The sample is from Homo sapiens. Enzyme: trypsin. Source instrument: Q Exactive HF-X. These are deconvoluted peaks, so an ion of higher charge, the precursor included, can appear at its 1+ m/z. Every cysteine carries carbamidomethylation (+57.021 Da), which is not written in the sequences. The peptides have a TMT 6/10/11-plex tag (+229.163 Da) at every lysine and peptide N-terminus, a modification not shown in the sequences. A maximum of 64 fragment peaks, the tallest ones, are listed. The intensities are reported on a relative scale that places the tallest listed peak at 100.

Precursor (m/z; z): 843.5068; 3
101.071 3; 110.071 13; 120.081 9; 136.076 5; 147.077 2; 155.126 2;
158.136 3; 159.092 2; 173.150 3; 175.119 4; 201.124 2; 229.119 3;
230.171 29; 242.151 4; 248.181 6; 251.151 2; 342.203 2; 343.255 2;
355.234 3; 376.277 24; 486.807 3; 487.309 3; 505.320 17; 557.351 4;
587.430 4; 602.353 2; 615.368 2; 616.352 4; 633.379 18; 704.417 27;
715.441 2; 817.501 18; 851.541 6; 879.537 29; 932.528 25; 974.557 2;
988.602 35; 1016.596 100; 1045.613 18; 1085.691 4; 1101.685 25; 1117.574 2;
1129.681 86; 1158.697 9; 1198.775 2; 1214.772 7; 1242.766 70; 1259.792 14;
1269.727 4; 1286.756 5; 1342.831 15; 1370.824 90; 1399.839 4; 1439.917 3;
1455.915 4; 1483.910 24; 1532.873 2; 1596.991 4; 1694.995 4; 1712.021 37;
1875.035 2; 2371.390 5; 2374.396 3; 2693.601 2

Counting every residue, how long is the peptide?
The peptide is 15 residues long.

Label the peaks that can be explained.
y1 = 376.277, y2 = 505.320, y3 = 633.379, y4 = 704.417, y5 = 817.501, y6 = 932.528, y7 = 1045.613, y8 = 1158.697, y9 = 1286.756, y10 = 1399.839, b1 = 587.430, b3 = 879.537, b4 = 1016.596, b5 = 1129.681, b6 = 1242.766, b7 = 1370.824, b8 = 1483.910, b9 = 1596.991, b10 = 1712.021, y2-H2O = 487.309, y3-H2O = 615.368, y3-NH3 = 616.352, y9-NH3 = 1269.727, b10-NH3 = 1694.995, a3 = 851.541, a4 = 988.602, a5 = 1101.685, a6 = 1214.772, a7 = 1342.831, a8 = 1455.915, int. LD-CO = 201.124, int. LD = 229.119, int. LQ = 242.151, int. HL = 251.151, int. LLD = 342.203, int. LLQ = 355.234, imm. Q = 101.071, imm. H = 110.071, imm. Y = 136.076, intact tag = 230.171

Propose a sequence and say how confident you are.
1. KYEHLLQLLDLAQEK (confidence 0.99)

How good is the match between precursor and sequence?
Error in ppm: +0.1 (calculated m/z 843.5067).

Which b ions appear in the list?
b1, b3, b4, b5, b6, b7, b8, b9 and b10.

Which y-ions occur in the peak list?
y1, y2, y3, y4, y5, y6, y7, y8, y9 and y10.